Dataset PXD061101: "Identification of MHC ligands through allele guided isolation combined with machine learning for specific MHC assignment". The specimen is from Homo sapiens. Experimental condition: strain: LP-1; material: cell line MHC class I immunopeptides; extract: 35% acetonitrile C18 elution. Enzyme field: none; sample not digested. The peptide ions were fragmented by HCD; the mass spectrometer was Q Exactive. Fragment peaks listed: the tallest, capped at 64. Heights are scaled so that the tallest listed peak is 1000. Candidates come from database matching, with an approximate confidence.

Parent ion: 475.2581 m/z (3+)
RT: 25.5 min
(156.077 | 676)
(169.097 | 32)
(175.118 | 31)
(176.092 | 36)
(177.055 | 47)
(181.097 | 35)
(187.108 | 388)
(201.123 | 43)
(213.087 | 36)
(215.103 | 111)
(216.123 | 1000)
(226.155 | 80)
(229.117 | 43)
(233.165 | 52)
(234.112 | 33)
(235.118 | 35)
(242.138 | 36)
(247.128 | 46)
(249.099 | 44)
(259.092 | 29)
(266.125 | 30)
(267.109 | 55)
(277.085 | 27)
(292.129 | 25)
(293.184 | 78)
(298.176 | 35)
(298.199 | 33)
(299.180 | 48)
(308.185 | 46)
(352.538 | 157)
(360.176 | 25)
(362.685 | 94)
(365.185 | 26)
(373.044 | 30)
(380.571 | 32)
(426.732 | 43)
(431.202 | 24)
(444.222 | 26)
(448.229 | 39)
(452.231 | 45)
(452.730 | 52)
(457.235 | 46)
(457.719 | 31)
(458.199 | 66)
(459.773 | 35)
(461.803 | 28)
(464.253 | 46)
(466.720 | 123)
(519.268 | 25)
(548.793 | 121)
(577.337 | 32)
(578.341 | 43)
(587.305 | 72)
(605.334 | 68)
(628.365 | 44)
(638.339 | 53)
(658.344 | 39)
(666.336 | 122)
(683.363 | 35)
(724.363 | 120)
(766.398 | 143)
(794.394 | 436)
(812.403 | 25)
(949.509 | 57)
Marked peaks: 175.118 y1 +R, 587.305 y4 +FHQ, 724.363 y5 +H, 362.685 y5++, 426.732 y6++ +K, 949.509 y7 +P, 548.793 y8++ +F, 605.334 y9++ +L, 215.103 b2 +DV, 187.108 a2
Candidate peptides:
- DVLFPKHFHQR - almost certain, 99%
Bonds covered: 7 of 10 | Protein match: TPR and ankyrin repeat-containing protein 1 (TRANK1, O15050) | Protein positions: 2226-2236 | Organism: Homo sapiens | Measured neutral mass: 1422.752 Da | Order not shown by the fragments: D1-V2, F8-Q10